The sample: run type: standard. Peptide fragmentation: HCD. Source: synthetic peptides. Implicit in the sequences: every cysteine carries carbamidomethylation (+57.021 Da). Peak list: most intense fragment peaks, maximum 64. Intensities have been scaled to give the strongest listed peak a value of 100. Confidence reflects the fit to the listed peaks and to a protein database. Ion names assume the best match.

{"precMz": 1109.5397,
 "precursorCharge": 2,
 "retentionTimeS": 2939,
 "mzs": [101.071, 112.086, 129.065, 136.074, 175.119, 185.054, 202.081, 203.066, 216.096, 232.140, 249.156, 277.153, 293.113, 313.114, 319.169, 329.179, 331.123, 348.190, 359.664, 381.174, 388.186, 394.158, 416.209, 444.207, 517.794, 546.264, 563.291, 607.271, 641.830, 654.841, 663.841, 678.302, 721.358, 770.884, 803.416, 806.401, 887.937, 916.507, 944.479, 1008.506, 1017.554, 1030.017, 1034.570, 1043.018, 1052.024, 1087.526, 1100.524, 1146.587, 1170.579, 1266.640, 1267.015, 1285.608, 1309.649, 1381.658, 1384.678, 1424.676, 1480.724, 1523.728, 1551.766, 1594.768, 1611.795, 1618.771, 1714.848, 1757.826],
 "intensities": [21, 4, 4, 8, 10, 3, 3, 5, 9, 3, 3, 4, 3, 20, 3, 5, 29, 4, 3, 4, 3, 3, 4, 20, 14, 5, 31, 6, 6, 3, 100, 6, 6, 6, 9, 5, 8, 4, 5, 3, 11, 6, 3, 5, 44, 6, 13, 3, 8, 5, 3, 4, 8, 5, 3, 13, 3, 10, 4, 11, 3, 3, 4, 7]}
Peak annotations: imm Q 101.071; imm R-NH3 112.086; imm Y 136.074; y1 175.119; b2-H2O 185.054; b2 203.066; int(SQ) 216.096; y2 232.140; int(IY-CO) 249.156; int(IY) 277.153; int(YE) 293.113; b3-H2O 313.114; y3 319.169; int(SQI) 329.179; b3 331.123; int(IYA) 348.190; int(YET) 394.158; a4 416.209; b4 444.207; y9^2 517.794; y5-NH3 546.264; y5 563.291; b5 607.271; y11-H2O^2 654.841; y11^2 663.841; b6 678.302; y12^2 721.358; y13^2 770.884; y7-NH3 803.416; y14^2 806.401; y15^2 887.937; y16^2 944.479; y17^2 1008.506; y9-NH3 1017.554; y9 1034.570; y18-H2O^2 1043.018; y18^2 1052.024; precursor-H2O^2 1100.524; y10-NH3 1146.587; y11-NH3 1309.649; y12-NH3 1424.676; y13-NH3 1523.728; y14-NH3 1594.768; y14 1611.795; y15-NH3 1757.826
Assignment: DSQIYAVDYETLTRPFSGR
Match probability: 0.99
Elemental formula: C98H148N26O33; Theoretical neutral mass: 2217.0702 Da; Precursor error: -2.4 ppm; Explained intensity: 86%; Bond coverage: 13 of 18; Order taken from the database: Y9-E10, T11-R14, P15-F16